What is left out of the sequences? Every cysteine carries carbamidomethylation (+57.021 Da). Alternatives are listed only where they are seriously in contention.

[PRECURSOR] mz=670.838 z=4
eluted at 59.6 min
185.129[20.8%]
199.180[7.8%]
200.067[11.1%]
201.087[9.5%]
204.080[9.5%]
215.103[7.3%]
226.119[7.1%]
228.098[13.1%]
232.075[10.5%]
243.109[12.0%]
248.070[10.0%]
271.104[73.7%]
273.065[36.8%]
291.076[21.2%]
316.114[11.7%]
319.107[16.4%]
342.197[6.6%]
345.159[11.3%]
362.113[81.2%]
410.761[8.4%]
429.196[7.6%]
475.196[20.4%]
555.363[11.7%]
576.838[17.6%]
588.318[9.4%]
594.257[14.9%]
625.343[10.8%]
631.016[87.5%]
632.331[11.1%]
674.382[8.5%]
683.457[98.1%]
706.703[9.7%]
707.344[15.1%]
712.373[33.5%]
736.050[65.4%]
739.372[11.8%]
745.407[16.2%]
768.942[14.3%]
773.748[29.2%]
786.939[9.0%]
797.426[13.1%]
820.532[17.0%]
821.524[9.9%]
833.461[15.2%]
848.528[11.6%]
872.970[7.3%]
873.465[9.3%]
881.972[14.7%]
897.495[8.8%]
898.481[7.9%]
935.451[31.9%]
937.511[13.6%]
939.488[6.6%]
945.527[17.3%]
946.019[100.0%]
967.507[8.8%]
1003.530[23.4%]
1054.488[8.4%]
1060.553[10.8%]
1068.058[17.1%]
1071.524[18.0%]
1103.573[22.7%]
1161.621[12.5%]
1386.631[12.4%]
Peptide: (+43.01)-SCALAEDPQELRDGFQHPARLVK
P(correct): 0.99
Mods: carbamylation on the N-terminus; Formula: C114H182N36O37S; Monoisotopic mass: 2679.3187 Da; Share of listed intensity explained: 64%; Bond coverage: 12 of 22; Protein: Cell division cycle and apoptosis regulator protein 1 (CCAR1, Q8IX12); Position in protein: 464-486; Protein's organism: Homo sapiens; Residues whose order the peaks leave open: S1-C2, L11-D13, G14-Q16, P18-K23
Peak assignments: 185.129 = int(AL), 201.087 = int(AE), 204.080 = int(CA-CO), 226.119 = int(PQ), 232.075 = int(CA), 273.065 = b2-H2O, 291.076 = b2, 316.114 = int(AED), 345.159 = int(CAL), 362.113 = b3, 410.761 = y7^2+, 429.196 = int(LAED), 475.196 = b4, 576.838 = y10^2+, 625.343 = y11-H2O^2+, 631.016 = y16^3+, 683.457 = y6, 712.373 = y18^3+, 736.050 = y19^3+, 739.372 = int(PQELRD), 768.942 = y13^2+, 773.748 = y20^3+, 797.426 = y21^3+, 833.461 = y14^2+, 897.495 = y15^2+, 937.511 = y16-NH3^2+, 946.019 = y16^2+, 1003.530 = y17^2+, 1068.058 = y18^2+, 1103.573 = y19^2+

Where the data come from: Source species: Homo sapiens. Conditions of this sample: strain: U2OS; treatment: hydroxyurea; time: 24 h; extract: His10-SUMO-2 conjugate purification (denaturing). Digestion was done with trypsin. The method of fragmentation was HCD.